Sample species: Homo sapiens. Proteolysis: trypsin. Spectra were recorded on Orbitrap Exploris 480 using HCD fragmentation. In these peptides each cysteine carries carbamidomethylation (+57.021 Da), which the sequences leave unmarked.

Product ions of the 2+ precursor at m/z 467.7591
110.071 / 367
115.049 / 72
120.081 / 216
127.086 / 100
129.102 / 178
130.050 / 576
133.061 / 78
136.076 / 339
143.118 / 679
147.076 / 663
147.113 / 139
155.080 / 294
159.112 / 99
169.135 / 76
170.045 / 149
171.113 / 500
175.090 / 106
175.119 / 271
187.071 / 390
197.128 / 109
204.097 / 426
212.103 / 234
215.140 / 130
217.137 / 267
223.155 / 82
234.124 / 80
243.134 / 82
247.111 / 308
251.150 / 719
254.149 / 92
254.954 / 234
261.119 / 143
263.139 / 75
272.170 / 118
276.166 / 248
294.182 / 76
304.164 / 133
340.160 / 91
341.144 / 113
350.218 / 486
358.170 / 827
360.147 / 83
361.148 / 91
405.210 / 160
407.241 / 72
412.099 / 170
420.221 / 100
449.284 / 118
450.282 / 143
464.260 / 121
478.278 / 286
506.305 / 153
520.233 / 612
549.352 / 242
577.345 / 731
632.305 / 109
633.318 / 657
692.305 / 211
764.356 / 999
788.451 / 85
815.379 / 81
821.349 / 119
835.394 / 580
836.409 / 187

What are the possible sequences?
LHVVGAPGGQ
Confidence: almost certain

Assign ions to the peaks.
110.071: Imm-H
130.050: y1-NH3
147.076: y1
187.071: y2-NH3
204.097: y2
212.103: internal PGG
223.155: a2
251.150: b2
261.119: y3
340.160: y4-H2O
341.144: y4-NH3
350.218: b3
358.170: y4
449.284: b4
506.305: b5
549.352: a6
577.345: b6

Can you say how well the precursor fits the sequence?
+0.5 ppm, based on a calculated m/z of 467.7589.

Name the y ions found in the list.
y1, y2, y3 and y4.

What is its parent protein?
Sulfite oxidase, mitochondrial (SUOX, P51687), residues 232 to 241.

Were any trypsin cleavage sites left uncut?
It has none.